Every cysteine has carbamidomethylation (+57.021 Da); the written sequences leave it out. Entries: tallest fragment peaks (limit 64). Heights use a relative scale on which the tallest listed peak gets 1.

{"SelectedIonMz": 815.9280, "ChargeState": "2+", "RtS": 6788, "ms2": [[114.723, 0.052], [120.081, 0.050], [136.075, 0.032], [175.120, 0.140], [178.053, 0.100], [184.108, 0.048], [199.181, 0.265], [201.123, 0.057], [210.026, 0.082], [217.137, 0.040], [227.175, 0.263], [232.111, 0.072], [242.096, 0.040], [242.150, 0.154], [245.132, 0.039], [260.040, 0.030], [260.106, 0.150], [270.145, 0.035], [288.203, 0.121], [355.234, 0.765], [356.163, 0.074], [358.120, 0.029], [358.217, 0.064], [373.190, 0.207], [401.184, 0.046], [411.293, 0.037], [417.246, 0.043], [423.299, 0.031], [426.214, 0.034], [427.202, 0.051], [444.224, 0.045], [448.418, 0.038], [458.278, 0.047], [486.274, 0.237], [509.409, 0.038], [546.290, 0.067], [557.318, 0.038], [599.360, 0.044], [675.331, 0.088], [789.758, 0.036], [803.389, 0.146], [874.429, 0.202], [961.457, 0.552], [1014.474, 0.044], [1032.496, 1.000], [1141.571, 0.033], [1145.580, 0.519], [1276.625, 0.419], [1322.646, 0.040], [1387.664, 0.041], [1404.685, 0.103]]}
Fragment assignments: 175.120 is y1, 288.203 is y2, 417.246 is y3, 546.290 is y4, 675.331 is y5, 803.389 is y6, 874.429 is y7, 961.457 is y8, 1032.496 is y9, 1145.580 is y10, 1276.625 is y11, 1404.685 is y12, 227.175 is b2, 355.234 is b3, 486.274 is b4, 599.360 is b5, 1387.664 is y12-NH3, 199.181 is a2, 458.278 is a4, 217.137 is int(MI-CO), 232.111 is int(QM-CO), 242.150 is int(LQ), 245.132 is int(MI), 260.106 is int(QM), 373.190 is int(LQM)
Sequence: LLQMIASAQEEELR, 0.99
Mods: none
Elemental formula: C69H119N19O24S
Precursor mass error: +1.1 ppm
Cleavages seen: 12 of 13
Protein: Uncharacterized protein (LtaPh_3535400, A0A640KU25)
Protein positions: 229-242
Residues the ladder does not order: none

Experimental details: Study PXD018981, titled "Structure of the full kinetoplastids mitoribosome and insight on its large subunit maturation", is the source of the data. Organisms in this study: Leishmania tarentolae and Trypanosoma cruzi cruzi. The sample was digested using trypsin. The mass spectrometer used was Q Exactive, with HCD as the fragmentation method.